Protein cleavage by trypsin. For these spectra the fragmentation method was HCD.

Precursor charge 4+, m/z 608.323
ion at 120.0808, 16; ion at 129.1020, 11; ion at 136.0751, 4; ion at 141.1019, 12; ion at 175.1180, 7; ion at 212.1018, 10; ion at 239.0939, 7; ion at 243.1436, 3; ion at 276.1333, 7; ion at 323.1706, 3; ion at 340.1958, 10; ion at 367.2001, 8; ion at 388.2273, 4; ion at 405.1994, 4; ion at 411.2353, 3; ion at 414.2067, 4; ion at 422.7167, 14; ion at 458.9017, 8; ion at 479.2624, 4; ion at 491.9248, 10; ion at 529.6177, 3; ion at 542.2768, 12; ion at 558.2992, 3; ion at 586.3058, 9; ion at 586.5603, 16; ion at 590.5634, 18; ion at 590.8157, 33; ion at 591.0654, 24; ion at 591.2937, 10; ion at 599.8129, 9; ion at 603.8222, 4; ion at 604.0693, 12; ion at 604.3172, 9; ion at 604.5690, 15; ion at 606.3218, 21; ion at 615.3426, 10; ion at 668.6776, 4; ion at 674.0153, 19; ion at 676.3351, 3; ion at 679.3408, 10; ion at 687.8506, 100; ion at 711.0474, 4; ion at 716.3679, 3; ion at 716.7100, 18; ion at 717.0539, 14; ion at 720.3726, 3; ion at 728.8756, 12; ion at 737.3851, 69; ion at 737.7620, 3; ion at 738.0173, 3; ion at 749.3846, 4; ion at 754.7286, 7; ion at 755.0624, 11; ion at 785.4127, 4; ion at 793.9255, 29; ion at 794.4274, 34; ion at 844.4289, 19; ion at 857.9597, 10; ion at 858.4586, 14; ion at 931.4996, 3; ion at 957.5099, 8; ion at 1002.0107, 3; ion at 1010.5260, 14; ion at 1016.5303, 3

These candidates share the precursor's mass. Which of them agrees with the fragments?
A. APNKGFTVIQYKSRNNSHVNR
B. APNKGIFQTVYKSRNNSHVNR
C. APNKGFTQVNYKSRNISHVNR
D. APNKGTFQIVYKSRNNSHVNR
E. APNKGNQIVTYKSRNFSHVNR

APNKGTFQIVYKSRNNSHVNR (D). Series b and y, matched ions: 13 for A, 15 for B, 13 for C, 22 for D and 7 for E.

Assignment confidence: 99%
Explained peaks: 175.1180 (y1), 388.2273 (y3), 542.2768 (y9^2), 606.3218 (y10^2), 687.8506 (y11^2), 458.9017 (y11^3), 737.3851 (y12^2), 491.9248 (y12^3), 793.9255 (y13^2), 529.6177 (y13^3), 857.9597 (y14^2), 931.4996 (y15^2), 1010.5260 (y17^2), 674.0153 (y17^3), 716.7100 (y18^3), 754.7286 (y19^3), 590.5634 (y20^4), 411.2353 (b4), 716.3679 (b7), 844.4289 (b8), 422.7167 (b8^2), 957.5099 (b9), 479.2624 (b9^2), 679.3408 (y11-NH3^2), 728.8756 (y12-NH3^2), 785.4127 (y13-NH3^2), 1002.0107 (y17-NH3^2), 414.2067 (b8-NH3^2), 141.1019 (a2), 603.8222 (parent-H2O^4), 604.0693 (parent-NH3^4), 212.1018 (PN internal), 243.1436 (NK internal), 276.1333 (FQ internal), 340.1958 (PNK internal), 120.0808 (immonium F), 136.0751 (immonium Y), 590.8157 (y20^4 isotope), 591.0654 (y20^4 2nd isotope), 604.3172 (parent-NH3^4 isotope), 604.5690 (parent-NH3^4 2nd isotope), 755.0624 (y19^3 isotope), 794.4274 (y13^2 isotope), 858.4586 (y14^2 isotope)